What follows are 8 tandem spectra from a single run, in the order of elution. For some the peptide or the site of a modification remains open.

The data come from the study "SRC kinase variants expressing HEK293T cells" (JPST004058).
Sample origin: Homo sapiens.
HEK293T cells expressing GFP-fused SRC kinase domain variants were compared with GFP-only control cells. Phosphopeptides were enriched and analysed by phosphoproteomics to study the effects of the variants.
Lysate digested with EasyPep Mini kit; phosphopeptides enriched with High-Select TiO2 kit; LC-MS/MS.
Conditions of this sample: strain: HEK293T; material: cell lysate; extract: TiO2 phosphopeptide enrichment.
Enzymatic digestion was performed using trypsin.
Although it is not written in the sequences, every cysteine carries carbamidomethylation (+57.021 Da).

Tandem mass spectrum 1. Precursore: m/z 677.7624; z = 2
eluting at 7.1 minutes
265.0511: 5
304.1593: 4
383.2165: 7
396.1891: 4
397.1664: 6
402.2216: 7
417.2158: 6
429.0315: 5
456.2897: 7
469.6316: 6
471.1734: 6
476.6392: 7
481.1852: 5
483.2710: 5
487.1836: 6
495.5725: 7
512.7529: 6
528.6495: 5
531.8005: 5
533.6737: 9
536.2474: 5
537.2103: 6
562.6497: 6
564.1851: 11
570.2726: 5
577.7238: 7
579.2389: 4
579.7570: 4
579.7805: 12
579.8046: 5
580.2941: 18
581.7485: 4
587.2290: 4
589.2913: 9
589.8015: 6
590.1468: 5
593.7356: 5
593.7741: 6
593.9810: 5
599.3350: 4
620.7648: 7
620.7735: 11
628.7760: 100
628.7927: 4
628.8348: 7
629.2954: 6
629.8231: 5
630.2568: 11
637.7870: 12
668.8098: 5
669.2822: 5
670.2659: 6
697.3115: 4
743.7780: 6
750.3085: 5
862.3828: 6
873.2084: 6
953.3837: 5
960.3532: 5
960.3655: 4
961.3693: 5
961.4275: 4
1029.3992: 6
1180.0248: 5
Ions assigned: 304.1593 [y2]; 564.1851 [y8 2+]; 579.2389 [y9-H3PO4 2+]; 628.7760 [prec-H3PO4 2+]; 862.3828 [y7-H3PO4]; 953.3837 [b8-H3PO4]; 960.3532 [y7]; 1029.3992 [y8-H3PO4]
Putative peptide: VKS[Phospho]PS[Phospho]PKS[Phospho]ER (0.50)
Observed mass: 1353.510 Da

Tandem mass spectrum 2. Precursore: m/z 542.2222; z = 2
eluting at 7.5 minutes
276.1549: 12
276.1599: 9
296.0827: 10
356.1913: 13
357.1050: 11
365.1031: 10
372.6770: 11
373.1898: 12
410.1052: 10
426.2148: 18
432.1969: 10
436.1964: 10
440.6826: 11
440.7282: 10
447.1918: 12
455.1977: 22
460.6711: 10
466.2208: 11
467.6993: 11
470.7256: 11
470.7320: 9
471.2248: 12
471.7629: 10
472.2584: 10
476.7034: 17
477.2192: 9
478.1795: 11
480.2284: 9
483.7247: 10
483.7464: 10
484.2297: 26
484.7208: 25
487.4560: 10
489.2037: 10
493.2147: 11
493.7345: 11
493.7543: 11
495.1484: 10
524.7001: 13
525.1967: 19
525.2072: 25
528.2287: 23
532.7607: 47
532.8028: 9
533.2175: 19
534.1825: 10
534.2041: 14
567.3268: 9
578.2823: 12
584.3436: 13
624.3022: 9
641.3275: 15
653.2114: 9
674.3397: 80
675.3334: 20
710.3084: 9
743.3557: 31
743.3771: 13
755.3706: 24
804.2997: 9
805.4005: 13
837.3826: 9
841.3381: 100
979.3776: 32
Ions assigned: 276.1549 [y2]; 410.1052 [b3]; 495.1484 [int(S[Phospho]PTE)]; 528.2287 [int(PTEAE)]; 533.2175 [prec-H2O 2+]; 674.3397 [y6]; 710.3084 [b7-H3PO4]; 743.3557 [y7-H3PO4]; 841.3381 [y7]
Putative peptide: NQS[Phospho]PTEAEK (0.30)
Observed mass: 1082.430 Da

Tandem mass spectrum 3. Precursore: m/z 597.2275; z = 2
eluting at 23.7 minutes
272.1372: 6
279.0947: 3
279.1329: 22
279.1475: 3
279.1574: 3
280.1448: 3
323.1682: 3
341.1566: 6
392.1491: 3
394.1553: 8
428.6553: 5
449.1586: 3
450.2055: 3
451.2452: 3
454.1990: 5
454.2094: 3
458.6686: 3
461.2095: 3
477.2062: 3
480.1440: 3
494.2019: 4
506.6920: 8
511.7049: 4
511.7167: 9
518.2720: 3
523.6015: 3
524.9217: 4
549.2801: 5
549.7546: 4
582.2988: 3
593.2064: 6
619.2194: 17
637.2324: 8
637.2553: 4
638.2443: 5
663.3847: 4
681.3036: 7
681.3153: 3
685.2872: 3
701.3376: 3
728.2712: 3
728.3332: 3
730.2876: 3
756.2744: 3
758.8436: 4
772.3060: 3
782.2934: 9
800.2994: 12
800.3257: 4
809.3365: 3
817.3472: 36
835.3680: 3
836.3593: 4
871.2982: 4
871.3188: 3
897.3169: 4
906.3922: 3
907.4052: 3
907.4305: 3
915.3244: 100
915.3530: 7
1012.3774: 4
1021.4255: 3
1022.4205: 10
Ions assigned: 272.1372 [b2]; 279.1329 [y2]; 341.1566 [b3-H3PO4]; 394.1553 [y3]; 449.1586 [b7-H2O 2+]; 506.6920 [b8 2+]; 619.2194 [b5-H2O]; 637.2324 [b5]; 772.3060 [a6]; 782.2934 [b6-H2O]; 800.2994 [b6]; 817.3472 [b7-H3PO4]; 897.3169 [b7-H2O]; 915.3244 [b7]; 1012.3774 [b8]
Putative peptide: RDS[Phospho]PTYDPY (0.99)
Monoisotopic mass: 1192.4438 Da | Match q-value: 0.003 | Observed mass: 1192.440 Da

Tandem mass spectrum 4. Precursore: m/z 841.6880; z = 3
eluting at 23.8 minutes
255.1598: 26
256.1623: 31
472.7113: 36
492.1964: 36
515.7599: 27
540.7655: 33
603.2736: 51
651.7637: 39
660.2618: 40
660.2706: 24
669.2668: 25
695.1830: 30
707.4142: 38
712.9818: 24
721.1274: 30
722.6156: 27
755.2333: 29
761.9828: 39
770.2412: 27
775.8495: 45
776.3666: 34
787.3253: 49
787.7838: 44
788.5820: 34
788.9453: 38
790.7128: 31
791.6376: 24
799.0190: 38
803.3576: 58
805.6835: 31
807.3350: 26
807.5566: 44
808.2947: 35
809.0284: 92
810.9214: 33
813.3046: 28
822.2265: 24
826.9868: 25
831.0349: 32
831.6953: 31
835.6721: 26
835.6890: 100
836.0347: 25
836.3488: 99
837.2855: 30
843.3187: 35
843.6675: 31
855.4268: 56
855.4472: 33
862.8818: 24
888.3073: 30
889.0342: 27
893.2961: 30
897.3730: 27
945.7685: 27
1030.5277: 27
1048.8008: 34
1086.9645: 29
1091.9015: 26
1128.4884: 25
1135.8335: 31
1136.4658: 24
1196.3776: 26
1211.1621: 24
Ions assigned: 492.1964 [b4]; 660.2618 [b11 2+]; 809.0284 [prec-H3PO4 3+]; 835.6890 [prec-H2O 3+]; 855.4268 [y8]
Putative peptide: RPAS[Phospho]PSS[Phospho]PEHLPAT[Phospho]PAESPAQR (0.20) or RPAS[Phospho]PS[Phospho]SPEHLPAT[Phospho]PAESPAQR (0.05)
Observed mass: 2522.042 Da

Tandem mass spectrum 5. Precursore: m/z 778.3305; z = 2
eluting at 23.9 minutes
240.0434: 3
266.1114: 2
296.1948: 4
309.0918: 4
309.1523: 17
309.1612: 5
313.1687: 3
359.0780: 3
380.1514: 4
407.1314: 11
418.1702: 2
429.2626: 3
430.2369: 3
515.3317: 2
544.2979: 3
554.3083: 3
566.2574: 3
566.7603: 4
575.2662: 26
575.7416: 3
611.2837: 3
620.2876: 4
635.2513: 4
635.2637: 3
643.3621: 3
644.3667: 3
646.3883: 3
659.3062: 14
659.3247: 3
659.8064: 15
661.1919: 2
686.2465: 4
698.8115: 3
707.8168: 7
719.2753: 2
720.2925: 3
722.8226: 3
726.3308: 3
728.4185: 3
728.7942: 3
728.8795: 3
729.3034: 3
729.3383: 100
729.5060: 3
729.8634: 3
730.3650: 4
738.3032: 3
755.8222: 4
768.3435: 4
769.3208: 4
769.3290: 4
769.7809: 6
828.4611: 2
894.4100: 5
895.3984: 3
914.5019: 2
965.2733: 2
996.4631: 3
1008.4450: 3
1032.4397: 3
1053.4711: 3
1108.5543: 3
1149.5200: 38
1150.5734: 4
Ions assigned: nothing assigned
Putative peptide: unidentified
Observed mass: 1554.646 Da

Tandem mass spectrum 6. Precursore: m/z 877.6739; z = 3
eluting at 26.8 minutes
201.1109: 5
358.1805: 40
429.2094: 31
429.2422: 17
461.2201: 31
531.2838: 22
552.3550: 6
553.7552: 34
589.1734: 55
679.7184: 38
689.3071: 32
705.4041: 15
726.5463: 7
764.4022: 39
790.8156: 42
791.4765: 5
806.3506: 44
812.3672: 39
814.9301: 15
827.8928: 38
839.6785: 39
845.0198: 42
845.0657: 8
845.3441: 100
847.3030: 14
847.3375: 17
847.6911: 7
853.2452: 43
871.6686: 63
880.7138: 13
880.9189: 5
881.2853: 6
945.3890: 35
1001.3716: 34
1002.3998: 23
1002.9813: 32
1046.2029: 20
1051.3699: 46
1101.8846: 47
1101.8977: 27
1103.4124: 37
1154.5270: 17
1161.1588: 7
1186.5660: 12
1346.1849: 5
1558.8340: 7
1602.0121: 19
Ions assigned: nothing assigned
Putative peptide: no reliable match
Observed mass: 2630.000 Da

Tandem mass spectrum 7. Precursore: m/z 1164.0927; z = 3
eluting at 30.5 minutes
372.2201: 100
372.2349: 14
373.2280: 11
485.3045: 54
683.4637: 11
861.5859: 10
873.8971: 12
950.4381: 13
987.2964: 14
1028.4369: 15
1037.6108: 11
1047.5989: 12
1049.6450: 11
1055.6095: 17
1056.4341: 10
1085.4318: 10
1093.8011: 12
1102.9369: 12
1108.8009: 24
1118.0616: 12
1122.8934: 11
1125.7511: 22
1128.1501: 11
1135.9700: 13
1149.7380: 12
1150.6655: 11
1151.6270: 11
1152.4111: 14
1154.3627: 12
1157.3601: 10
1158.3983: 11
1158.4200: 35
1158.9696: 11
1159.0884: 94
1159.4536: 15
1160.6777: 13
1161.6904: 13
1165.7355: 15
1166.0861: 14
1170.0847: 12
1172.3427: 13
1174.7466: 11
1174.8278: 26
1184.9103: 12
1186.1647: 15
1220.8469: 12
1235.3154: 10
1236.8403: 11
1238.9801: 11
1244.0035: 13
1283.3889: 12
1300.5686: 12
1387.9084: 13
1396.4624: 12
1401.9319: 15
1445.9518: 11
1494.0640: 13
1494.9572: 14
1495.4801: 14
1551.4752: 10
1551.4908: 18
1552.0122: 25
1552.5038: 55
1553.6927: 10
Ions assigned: 372.2201 [y3]; 485.3045 [y4]; 1238.9801 [y21 2+]
Putative peptide: EVEEDS[Phospho]EDEEM[Oxidation]SEDEEDDSS[Phospho]GEEVVIPQK at M+1 (0.10) or EVEEDS[Phospho]EDEEM[Oxidation]SEDEEDDS[Phospho]SGEEVVIPQK at M+1 (0.10) or EVEEDSEDEEM[Oxidation]SEDEEDDS[Phospho]S[Phospho]GEEVVIPQK at M+1 (0.10) or EVEEDS[Phospho]EDEEM[Oxidation]S[Phospho]EDEEDDSSGEEVVIPQK at M+1 (0.05)
Observed mass: 3489.256 Da (M+1 peak)

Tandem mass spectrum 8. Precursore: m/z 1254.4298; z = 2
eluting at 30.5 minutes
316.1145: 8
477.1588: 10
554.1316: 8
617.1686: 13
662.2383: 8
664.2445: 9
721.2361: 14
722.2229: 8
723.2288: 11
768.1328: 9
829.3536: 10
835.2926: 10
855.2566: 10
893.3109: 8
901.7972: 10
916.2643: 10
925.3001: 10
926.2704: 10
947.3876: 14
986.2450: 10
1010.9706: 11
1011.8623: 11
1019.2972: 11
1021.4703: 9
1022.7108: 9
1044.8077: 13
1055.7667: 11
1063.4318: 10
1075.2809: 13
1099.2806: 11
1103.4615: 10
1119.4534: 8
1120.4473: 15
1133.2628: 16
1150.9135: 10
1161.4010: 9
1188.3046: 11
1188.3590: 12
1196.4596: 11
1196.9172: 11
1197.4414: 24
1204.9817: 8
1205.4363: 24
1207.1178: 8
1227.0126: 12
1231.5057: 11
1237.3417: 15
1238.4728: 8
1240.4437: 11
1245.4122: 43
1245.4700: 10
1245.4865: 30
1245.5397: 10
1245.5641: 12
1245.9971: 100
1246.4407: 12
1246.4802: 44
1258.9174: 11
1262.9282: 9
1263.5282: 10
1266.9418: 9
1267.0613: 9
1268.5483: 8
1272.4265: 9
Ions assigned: 477.1588 [b4]; 662.2383 [b7]; 722.2229 [y6]; 835.2926 [y7]; 1120.4473 [y10]; 1161.4010 [b12-H3PO4]; 1205.4363 [prec-H3PO4 2+]; 1245.4122 [prec-H2O 2+]
Putative peptide: MESEGGADDS[Phospho]AEEGDLLDDDDNE (0.80)
Observed mass: 2506.845 Da